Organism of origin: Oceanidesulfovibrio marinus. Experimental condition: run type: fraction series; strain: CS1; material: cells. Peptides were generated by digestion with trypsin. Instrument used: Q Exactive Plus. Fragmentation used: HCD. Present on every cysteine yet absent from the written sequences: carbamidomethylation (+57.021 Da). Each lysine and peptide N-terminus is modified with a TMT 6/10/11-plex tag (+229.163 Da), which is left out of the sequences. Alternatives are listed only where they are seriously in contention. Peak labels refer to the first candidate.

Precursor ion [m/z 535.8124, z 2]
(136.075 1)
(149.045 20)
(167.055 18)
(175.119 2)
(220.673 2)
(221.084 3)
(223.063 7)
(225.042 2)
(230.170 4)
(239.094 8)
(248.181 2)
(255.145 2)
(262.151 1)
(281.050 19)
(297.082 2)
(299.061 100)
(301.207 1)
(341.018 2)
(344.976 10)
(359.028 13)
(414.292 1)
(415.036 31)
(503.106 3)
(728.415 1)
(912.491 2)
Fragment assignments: {"y1 +R": 175.119, "b1 +A": 301.207, "b5": 728.415, "y2-NH3": 255.145, "whole tag": 230.170}
Hits:
- AELANAPR (90%)
Calculated mass: 1069.6083 Da
Precursor error: +1.8 ppm
Backbone bonds with an ion: 3 of 7
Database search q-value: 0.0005
Source protein: Threonine synthase (thrC, A0A6P1ZHD2)
Residues: 430-437
Organism: Oceanidesulfovibrio marinus
Measured neutral mass: 1069.610 Da
Residues whose order the peaks leave open: E2-N5, A6-P7